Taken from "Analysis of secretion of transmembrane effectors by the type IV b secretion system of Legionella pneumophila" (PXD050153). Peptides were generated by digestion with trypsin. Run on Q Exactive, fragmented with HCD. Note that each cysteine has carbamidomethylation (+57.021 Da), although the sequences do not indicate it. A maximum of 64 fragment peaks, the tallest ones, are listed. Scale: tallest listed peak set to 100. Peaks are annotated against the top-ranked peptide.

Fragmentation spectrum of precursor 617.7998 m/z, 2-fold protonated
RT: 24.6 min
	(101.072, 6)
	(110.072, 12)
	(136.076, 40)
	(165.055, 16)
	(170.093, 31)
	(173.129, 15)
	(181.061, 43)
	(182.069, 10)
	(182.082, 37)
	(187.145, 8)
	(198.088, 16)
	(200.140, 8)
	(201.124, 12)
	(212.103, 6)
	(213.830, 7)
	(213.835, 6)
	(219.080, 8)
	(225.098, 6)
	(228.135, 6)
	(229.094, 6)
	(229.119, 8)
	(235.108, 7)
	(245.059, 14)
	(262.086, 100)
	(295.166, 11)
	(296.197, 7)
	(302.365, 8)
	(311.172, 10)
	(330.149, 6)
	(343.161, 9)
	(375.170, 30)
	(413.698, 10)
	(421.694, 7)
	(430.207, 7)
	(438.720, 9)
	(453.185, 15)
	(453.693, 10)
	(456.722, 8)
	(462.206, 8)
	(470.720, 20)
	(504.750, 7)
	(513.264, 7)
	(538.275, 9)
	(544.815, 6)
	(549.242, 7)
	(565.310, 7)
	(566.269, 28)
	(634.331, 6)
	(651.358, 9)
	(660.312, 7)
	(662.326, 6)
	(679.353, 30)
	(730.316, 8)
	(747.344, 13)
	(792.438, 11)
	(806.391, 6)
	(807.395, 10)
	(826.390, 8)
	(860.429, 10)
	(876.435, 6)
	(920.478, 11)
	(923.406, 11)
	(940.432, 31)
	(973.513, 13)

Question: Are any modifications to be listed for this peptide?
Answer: Yes - oxidation on M2.

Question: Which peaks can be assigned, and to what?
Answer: 182.082 is y1, 295.166 is y2, 660.312 is y5, 747.344 is y6, 860.429 is y7, 973.513 is y8, 262.086 is b2, 375.170 is b3, 826.390 is b7, 413.698 is b7 2+, 940.432 is b8, 470.720 is b8 2+, 730.316 is y6-NH3, 198.088 is b2-CH4SO, 245.059 is b2-NH3, 311.172 is b3-CH4SO, 876.435 is b8-CH4SO, 923.406 is b8-NH3, 462.206 is b8-NH3 2+, 173.129 is int(LS-CO), 200.140 is int(NL-CO), 201.124 is int(LS), 225.098 is int(SH), 228.135 is int(NL), 229.094 is int(NN), 453.185 is int(SHNN), 110.072 is immonium H, 136.076 is immonium Y

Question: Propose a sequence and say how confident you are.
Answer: NM[+15.9949]LLSHNNLY 99%

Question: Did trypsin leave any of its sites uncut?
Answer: Count: 0.

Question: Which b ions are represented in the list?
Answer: b2, b3, b7 and b8.

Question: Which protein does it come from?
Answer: Outer membrane protein assembly factor BamB (bamB, Q5X521), residues 280 to 289.

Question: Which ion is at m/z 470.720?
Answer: Peak m/z 470.720 -> b8 2+: the first 8 residues (NMLLSHNN), charge 2+.